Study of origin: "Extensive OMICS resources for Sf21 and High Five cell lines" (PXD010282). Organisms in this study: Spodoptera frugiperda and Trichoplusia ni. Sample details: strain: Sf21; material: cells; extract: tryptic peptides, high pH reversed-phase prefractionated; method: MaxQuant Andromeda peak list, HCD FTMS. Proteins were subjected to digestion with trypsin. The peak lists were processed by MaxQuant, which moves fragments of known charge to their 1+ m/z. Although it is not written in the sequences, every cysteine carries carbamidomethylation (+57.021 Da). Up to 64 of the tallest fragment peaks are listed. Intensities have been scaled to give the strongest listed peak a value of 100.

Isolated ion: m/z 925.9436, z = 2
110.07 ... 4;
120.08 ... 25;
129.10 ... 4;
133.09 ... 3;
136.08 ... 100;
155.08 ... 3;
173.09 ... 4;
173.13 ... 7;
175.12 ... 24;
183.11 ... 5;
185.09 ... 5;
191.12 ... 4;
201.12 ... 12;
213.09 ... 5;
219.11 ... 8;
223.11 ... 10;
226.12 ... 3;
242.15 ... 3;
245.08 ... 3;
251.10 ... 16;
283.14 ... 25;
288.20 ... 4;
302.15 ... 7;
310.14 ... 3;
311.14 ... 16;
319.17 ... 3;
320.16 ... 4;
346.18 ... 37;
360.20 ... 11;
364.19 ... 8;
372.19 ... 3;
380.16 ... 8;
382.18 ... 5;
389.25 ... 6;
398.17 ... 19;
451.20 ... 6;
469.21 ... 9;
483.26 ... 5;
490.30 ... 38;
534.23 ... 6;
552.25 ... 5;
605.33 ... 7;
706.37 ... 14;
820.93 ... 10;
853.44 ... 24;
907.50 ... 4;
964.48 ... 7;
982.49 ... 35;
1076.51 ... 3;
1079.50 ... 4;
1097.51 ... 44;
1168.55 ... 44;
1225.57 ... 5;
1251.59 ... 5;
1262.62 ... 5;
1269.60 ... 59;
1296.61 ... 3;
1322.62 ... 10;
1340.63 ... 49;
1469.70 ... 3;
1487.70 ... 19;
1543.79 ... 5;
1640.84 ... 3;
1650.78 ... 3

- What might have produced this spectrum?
  ISYFATADEFTDTTIR [0.99]

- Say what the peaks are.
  {"120.08": "F immonium", "136.08": "Y immonium", "155.08": "internal AT-H2O", "173.09": "internal AT", "173.13": "a2", "175.12": "y1", "183.11": "b2-H2O", "191.12": "internal FA-CO", "201.12": "b2", "219.11": "internal FA", "223.11": "internal SY-CO", "245.08": "internal DE", "251.10": "internal SY", "283.14": "internal YF-CO", "288.20": "y2", "302.15": "internal FAT-H2O", "311.14": "internal YF", "320.16": "internal FAT", "346.18": "b3-H2O", "364.19": "b3", "380.16": "internal SYF-H2O", "382.18": "internal YFA", "389.25": "y3", "398.17": "internal SYF", "469.21": "internal SYFA", "490.30": "y4", "706.37": "y6", "853.44": "y7", "964.48": "y8-H2O", "982.49": "y8", "1079.50": "y9-H2O", "1097.51": "y9", "1168.55": "y10", "1251.59": "y11-H2O", "1269.60": "y11", "1322.62": "y12-H2O", "1340.63": "y12", "1469.70": "y13-H2O", "1487.70": "y13"}